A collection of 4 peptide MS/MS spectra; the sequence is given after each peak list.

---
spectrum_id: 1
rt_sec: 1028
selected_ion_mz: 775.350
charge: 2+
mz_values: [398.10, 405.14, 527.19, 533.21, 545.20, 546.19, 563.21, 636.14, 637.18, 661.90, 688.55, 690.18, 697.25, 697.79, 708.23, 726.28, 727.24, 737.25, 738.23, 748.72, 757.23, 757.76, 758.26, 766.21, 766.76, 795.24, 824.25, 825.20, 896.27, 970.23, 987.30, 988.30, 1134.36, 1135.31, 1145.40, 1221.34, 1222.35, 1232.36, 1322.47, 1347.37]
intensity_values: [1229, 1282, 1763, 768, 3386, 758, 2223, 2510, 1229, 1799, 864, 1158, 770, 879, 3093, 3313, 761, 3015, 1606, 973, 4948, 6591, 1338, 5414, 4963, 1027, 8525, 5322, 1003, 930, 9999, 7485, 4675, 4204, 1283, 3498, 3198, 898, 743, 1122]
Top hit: VGATSFYSTCQSNGK, 0.99
Theoretical neutral mass: 1548.6879 Da
Explained intensity: 77%
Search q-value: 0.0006
Organism: Homo sapiens
Order not fixed by the main ion series: V1-G2, N13-K15
Labelled peaks:
ion	m/z
y4	405.14
y5	533.21
y6	636.14
y7	737.25
y8	824.25
y9	987.30
y10	1134.36
y11	1221.34
y12	1322.47
y12++	661.90
y13++	697.79
b6	563.21
b7	726.28
b11	1145.40
b12	1232.36
y9-NH3	970.23
b5-H2O	398.10
b6-H2O	545.20
b7-H2O	708.23
b8-H2O	795.24
b9-H2O	896.27
precursor-H2O++	766.21
y6 13C	637.18
b7 13C	727.24
y7 13C	738.23
y8 13C	825.20
y9 13C	988.30
y10 13C	1135.31
y11 13C	1222.35

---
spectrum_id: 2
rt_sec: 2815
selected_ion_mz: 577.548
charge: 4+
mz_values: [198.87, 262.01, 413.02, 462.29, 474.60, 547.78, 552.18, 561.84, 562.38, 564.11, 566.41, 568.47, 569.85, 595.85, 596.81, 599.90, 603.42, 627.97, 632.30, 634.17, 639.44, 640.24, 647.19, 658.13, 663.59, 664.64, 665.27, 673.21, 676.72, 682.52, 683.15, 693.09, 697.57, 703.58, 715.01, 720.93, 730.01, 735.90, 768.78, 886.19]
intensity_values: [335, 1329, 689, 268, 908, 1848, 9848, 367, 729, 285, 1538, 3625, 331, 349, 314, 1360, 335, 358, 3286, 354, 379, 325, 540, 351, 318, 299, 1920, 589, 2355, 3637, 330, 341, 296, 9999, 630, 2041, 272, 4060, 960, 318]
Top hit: TPASTKSIHANFSSGVGTTAASSK, 0.90
Theoretical neutral mass: 2306.1503 Da
Explained intensity: 5%
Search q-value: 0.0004
Organism: Homo sapiens
Order not fixed by the main ion series: T1-S7, I8-H9, A10-G17, T18-K24
Labelled peaks:
ion	m/z
y7	665.27
y15++	693.09
b7	673.21
b9++	462.29

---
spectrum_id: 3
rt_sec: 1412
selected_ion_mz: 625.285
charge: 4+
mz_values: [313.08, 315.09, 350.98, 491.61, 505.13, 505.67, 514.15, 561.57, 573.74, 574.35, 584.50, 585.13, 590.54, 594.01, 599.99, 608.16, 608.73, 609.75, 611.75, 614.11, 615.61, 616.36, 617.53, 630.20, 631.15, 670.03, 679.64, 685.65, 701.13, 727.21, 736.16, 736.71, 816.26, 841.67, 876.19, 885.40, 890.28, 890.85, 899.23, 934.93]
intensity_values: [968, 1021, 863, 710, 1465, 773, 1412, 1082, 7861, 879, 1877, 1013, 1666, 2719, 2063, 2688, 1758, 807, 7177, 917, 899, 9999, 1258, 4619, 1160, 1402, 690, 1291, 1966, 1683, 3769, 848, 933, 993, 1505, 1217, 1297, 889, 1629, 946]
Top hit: YHGDPMPCPKEDTPNSVWEPAK, 0.90
Theoretical neutral mass: 2497.1042 Da
Explained intensity: 30%
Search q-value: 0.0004
Organism: Homo sapiens
Order not fixed by the main ion series: Y1-M6, P7-T13, P14-N15, W18-E19, P20-K22
Labelled peaks:
ion	m/z
y3	315.09
y5	630.20
y7	816.26
y9++	514.15
y16++	899.23
y16+++	599.99
b6	701.13
b6++	350.98
b13++	736.16
b16++	885.40
b17++	934.93
b18-H2O+++	679.64
b12++ or b18+++	685.65
y5 13C	631.15

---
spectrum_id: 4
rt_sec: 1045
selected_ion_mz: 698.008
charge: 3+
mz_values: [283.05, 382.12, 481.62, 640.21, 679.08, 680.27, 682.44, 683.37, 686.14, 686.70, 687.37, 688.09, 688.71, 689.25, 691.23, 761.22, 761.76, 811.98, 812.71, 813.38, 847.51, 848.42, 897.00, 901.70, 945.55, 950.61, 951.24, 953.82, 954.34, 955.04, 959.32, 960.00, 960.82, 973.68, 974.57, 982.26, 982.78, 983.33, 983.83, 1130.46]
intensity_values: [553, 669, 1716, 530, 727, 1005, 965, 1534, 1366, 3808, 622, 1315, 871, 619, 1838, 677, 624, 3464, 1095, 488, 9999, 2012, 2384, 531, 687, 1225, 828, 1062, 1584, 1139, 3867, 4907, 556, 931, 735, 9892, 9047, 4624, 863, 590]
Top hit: KGNVATEISTERDLGQCDR, 0.99
Theoretical neutral mass: 2091.0015 Da
Explained intensity: 53%
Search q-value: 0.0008
Organism: Homo sapiens
Order not fixed by the main ion series: E7-I8, S9-E11, R12-D13, L14-D18
Labelled peaks:
ion	m/z
y6	691.23
y8++	481.62
y13++	761.22
y14++	811.98
y15++	847.51
y16++	897.00
y17++	954.34
y18++	982.26
b8	813.38
b11	1130.46
b18++	959.32
y12-H2O++	688.09
y18-H2O++	973.68
b3-NH3	283.05
b4-NH3	382.12
b7-H2O	682.44
b7-NH3	683.37
b18-H2O++	950.61

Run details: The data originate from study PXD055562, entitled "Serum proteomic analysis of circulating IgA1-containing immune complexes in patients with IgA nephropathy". The sample was prepared from Homo sapiens. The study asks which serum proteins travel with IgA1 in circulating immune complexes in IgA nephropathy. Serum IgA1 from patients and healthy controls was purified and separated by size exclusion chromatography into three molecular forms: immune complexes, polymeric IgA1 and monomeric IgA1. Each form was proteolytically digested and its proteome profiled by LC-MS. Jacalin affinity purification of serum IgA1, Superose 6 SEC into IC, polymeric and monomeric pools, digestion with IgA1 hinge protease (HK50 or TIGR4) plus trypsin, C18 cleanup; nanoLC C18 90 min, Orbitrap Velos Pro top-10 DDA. Enzymatic digestion was performed using trypsin. The experiment used LTQ Orbitrap Velos as its mass spectrometer. Fragment masses are of low resolution, good to about 0.5 m/z.